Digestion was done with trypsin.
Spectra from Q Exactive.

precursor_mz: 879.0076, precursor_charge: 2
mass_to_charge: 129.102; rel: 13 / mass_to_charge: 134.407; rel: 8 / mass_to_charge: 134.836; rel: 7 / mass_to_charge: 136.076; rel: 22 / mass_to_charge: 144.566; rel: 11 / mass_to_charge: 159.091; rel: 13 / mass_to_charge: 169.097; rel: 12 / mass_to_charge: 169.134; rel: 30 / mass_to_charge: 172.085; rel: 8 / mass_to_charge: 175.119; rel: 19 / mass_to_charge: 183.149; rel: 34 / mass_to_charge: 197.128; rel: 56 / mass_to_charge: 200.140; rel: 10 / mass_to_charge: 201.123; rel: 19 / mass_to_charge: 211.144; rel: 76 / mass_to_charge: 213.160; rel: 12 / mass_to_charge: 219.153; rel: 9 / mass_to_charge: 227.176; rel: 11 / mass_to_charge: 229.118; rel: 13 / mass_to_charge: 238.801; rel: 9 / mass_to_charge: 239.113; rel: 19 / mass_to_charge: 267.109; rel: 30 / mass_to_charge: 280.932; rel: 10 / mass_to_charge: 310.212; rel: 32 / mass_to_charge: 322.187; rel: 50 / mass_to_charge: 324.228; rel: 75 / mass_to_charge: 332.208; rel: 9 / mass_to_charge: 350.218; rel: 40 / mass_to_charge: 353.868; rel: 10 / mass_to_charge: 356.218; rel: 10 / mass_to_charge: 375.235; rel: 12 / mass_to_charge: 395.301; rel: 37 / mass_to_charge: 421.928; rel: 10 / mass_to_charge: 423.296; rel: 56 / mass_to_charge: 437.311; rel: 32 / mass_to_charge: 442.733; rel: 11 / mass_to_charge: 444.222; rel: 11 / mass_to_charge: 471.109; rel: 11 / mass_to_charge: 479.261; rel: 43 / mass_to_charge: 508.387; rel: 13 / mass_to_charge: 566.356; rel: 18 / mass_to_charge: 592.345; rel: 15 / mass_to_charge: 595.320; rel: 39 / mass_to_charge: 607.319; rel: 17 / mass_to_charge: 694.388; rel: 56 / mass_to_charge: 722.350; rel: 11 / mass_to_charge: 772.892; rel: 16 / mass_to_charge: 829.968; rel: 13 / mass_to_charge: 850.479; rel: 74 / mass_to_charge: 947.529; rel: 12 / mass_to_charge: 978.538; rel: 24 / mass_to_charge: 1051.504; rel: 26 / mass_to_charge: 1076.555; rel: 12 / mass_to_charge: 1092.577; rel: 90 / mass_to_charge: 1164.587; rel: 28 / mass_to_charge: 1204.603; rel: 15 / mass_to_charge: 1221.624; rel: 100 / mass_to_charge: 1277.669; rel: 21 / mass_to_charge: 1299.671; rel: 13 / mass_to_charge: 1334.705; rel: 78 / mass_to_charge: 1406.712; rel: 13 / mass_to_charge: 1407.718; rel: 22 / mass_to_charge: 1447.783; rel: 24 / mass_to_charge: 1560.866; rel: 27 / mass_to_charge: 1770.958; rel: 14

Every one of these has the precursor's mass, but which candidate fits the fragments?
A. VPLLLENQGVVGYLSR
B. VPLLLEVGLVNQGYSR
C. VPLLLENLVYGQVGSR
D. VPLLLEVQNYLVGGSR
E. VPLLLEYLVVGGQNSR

The answer is A. The matched b and y ions number 14 for A, 9 for B, 10 for C, 9 for D and 9 for E.

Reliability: probable
Assignments: 1221.62 y11 | 1092.58 y10 | 1334.71 y12 | 211.14 internal PL | 324.23 internal PLL | 850.48 y8 | 197.13 b2 | 694.39 y6 | 423.30 b4 | 595.32 y5 | 395.30 a4 | 183.15 internal PL-CO | 310.21 b3 | 437.31 internal PLLL | 169.13 a2 | 1560.87 y14 | 978.54 y9 | 1447.78 y13 | 136.08 imm Y | 175.12 y1 | 201.12 internal LS | 566.36 internal PLLLE | 1204.60 y11-NH3 | 375.24 y3 | 227.18 internal LL | 356.22 internal LLE
Probably mixed in: IVHEILSELDLGDFR [z=2] - 213.16 b2 | 322.19 y2 | 350.22 b3 | 479.26 b4 | 592.35 b5 | 607.32 y5 | 722.35 y6 | 1051.50 y9 | 1164.59 y10 | 1277.67 y11 | 1406.71 y12